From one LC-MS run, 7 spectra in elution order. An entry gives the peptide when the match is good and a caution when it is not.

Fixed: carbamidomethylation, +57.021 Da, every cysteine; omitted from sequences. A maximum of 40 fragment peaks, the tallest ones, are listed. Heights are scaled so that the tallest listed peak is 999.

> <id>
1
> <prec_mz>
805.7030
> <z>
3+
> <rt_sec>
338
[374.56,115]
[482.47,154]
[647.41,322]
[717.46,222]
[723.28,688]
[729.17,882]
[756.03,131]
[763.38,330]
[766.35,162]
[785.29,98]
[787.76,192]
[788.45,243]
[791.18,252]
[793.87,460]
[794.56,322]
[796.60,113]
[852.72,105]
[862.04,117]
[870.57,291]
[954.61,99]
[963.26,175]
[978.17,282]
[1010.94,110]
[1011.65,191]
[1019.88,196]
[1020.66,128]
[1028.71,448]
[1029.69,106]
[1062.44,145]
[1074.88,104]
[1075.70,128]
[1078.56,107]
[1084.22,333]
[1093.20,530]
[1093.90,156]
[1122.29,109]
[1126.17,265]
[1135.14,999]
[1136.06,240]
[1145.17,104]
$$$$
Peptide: TEETSKETSESQDSEKENTKK
Certainty: 90%
Measured neutral mass: 2414.087 Da
Order taken from the database: T1-E2, S5-K6, E7-E10, S11-Q12, S14-K20
Fragment matches: 1135.14 is b20^2, 729.17 is y19^3, 1093.20 is y19^2, 1028.71 is y18^2, 647.41 is y11^2, 870.57 is y15^2, 978.17 is y17^2, 1126.17 is b20-H2O^2, 1011.65 is b18-H2O^2, 963.26 is b17^2 or y8, 482.47 is y8^2, 1122.29 is b10, 1078.56 is y9, 954.61 is b17-H2O^2

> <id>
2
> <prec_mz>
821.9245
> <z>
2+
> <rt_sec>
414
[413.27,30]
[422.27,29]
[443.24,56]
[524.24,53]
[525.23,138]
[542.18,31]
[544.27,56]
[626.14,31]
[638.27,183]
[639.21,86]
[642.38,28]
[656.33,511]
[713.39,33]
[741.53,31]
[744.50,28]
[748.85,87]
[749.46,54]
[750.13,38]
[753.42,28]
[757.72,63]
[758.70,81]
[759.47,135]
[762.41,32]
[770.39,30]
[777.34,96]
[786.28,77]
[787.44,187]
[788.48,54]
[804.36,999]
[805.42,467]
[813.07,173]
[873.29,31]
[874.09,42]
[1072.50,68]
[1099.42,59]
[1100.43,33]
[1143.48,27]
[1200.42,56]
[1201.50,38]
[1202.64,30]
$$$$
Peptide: KQNEAAKEAETPQAK
Certainty: 99%
Measured neutral mass: 1641.834 Da
Order taken from the database: K1-E4, E8-E10, P12-K15
Fragment matches: 656.33 is y6-NH3, 813.07 is p-H2O^2, 748.85 is b14^2 or y14-H2O^2, 1072.50 is y10, 1099.42 is b10, 443.24 is y4, 1200.42 is b11, 544.27 is y5, 1201.50 is b11 13C, 1100.43 is b10 13C, 873.29 is y8, 770.39 is b7, 642.38 is b6, 753.42 is b7-NH3, 1143.48 is y11

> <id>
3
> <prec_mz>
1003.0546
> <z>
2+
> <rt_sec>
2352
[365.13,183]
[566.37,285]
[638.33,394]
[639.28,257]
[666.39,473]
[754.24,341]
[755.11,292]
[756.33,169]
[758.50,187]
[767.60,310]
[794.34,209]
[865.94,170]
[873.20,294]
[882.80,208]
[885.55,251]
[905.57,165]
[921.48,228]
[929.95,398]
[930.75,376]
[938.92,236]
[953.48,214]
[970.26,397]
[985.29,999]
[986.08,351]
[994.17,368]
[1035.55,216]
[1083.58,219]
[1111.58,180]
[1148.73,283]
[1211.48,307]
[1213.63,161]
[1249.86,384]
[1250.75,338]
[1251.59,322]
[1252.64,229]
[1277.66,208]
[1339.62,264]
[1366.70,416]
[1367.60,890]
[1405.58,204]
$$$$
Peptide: LQTEKQELLQKTEAFAK
Certainty: 99%
Measured neutral mass: 2004.095 Da
Order taken from the database: L1-Q2, T3-E4, T12-A14, F15-A16
Fragment matches: 666.39 is y6, 929.95 is b16^2, 970.26 is b8, 994.17 is p-H2O^2, 767.60 is y13^2, 1211.48 is b10, 1148.73 is y10, 1339.62 is b11, 1083.58 is b9, 1035.55 is y9, 953.48 is b8-NH3, 794.34 is y7, 882.80 is y15^2, 1277.66 is y11, 1405.58 is y12, 758.50 is y13-H2O^2, 365.13 is y3

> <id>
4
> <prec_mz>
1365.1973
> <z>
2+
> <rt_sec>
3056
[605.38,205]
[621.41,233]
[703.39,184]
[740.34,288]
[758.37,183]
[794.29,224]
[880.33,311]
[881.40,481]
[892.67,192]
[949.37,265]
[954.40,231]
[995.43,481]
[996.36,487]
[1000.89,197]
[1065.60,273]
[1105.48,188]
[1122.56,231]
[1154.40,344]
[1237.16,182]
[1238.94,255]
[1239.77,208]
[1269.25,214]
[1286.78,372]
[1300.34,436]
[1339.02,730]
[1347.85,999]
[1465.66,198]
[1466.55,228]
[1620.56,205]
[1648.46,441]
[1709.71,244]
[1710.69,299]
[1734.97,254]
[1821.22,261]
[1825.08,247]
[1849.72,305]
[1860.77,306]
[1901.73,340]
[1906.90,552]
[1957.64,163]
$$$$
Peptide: GTVIVQPEPVLNEDKDDFKGPEFR
Certainty: 60%
Measured neutral mass: 2728.380 Da
Fragment matches: 995.43 is y8, 880.33 is y7, 1849.72 is b17, 1710.69 is y14 13C, 1734.97 is b16, 1709.71 is y14, 605.38 is y5, 1465.66 is y12-NH3, 1105.48 is a11

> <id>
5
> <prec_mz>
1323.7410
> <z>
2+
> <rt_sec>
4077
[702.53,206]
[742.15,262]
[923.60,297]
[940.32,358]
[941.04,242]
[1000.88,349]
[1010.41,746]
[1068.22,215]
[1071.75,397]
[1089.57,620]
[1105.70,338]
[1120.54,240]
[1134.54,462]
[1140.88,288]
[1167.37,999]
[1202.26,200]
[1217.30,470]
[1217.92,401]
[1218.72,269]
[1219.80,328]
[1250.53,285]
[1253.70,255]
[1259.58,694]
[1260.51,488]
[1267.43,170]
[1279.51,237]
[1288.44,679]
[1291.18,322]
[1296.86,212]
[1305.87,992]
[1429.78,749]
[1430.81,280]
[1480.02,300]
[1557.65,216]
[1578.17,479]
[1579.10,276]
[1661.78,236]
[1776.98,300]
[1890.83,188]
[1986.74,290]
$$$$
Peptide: ILTGGADKNVVVFDKSSEQILATLK
Certainty: 90%
Measured neutral mass: 2645.467 Da
Order taken from the database: L2-D7, F13-D14, S16-K25
Fragment matches: 1429.78 is b14, 1010.41 is y18^2, 1089.57 is y10, 1217.92 is y11, 1480.02 is y13, 1776.98 is y16, 1430.81 is b14 13C, 1557.65 is b15, 1296.86 is b13-H2O, 1890.83 is y17, 1267.43 is y24^2

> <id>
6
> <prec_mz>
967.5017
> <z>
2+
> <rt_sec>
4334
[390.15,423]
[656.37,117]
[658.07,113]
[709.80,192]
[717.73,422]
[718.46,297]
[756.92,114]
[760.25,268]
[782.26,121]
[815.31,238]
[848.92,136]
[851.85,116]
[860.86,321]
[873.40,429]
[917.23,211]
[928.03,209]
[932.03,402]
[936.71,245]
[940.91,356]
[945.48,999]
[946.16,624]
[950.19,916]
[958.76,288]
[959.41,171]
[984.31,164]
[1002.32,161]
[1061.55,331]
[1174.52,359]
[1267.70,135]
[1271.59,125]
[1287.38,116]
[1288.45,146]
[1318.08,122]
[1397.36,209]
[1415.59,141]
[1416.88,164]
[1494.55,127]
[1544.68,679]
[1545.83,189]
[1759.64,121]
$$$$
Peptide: TLGVERFEEILQEAGSR
Certainty: 90%
Measured neutral mass: 1932.989 Da
Order taken from the database: G3-V4, F7-E8, L11-Q12, A14-R17
Fragment matches: 1544.68 is b13, 873.40 is y8, 390.15 is y4, 717.73 is y12^2, 1174.52 is b10, 1061.55 is b9, 860.86 is y15^2, 958.76 is p-H2O^2, 760.25 is y7, 917.23 is y16^2, 1545.83 is b13 13C, 959.41 is p-NH3^2, 1002.32 is y9, 1415.59 is b12, 782.26 is y13^2, 656.37 is b6

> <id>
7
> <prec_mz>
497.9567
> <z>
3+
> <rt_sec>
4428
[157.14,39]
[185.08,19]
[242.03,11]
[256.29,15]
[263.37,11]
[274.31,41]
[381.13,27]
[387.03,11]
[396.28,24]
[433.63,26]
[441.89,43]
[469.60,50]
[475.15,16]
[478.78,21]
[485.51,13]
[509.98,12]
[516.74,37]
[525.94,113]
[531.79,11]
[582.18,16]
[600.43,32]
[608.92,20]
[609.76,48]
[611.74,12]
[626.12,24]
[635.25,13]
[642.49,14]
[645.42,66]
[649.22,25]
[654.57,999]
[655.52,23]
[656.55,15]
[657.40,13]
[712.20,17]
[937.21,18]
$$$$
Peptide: ALGSILAYLTDAKR
Certainty: 90%
Measured neutral mass: 1490.848 Da
Order taken from the database: A1-L2, G3-I5, Y8-R14
Fragment matches: 654.57 is y12^2, 525.94 is y9^2, 469.60 is y8^2, 441.89 is b5, 516.74 is y9-H2O^2, 433.63 is y7^2, 626.12 is b7

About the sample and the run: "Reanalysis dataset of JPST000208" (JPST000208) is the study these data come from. The specimen is from Homo sapiens. Experimental condition: material: cultured cells; health: colorectal cancer; mixed cell lines: SW480 (non-metastatic) and SW620 (metastatic). Digestion of the proteins employed trypsin. Acquired on LTQ Orbitrap Velos. MS2 resolution: low (0.5 m/z tolerance).